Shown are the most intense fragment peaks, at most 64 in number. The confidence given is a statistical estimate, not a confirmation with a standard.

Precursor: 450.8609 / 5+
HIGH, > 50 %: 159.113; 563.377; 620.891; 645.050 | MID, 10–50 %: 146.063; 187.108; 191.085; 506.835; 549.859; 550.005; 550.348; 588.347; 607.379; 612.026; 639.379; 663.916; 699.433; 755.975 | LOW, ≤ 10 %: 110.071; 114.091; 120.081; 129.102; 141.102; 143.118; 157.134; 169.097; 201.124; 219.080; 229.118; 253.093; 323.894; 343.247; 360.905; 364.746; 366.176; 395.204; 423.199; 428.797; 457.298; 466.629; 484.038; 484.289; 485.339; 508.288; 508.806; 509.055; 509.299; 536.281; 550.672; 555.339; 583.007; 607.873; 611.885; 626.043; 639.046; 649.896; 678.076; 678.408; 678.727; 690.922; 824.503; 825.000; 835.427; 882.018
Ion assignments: 364.746: y6²⁺; 428.797: y7²⁺ +K; 485.339: y8²⁺ +I; 323.894: y8³⁺; 549.859: y9²⁺ +E; 663.916: y11²⁺ +LD; 699.433: y12²⁺ +A; 466.629: y12³⁺; 755.975: y13²⁺ +L; 824.503: y14²⁺ +H; 550.005: y14³⁺; 882.018: y15²⁺ +D; 588.347: y15³⁺; 626.043: y16³⁺ +I; 645.050: y17³⁺ +G; 678.076: y18³⁺ +V; 219.080: b2 +MS; 690.922: y12-NH3²⁺; 191.085: a2; 366.176: internal-IDH; 423.199: internal-GIDH; 110.071: Imm-H; 678.408: y18³⁺ M+1; 825.000: y14²⁺ M+1
Suggested sequence: MSVGIDHLALDEIKKRGIRV
Confidence: 0.99
Modifications: none; Formula: C98H172N30O28S; Theoretical neutral mass: 2249.2678 Da; Mass error: +0.1 ppm; Backbone bonds with an ion: 12 of 19; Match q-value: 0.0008; Protein's organism: Homo sapiens; Measured neutral mass: 2249.268 Da

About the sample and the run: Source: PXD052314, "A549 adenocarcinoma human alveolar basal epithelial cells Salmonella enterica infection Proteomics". The study covers Escherichia coli and Homo sapiens. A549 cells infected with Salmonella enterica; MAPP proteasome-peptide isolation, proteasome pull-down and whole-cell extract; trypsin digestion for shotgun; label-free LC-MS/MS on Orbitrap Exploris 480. The sample: strain: A549; material: cells. Peptides analyzed as is, no protease digest. How were the spectra acquired? On Orbitrap Exploris 480, using HCD.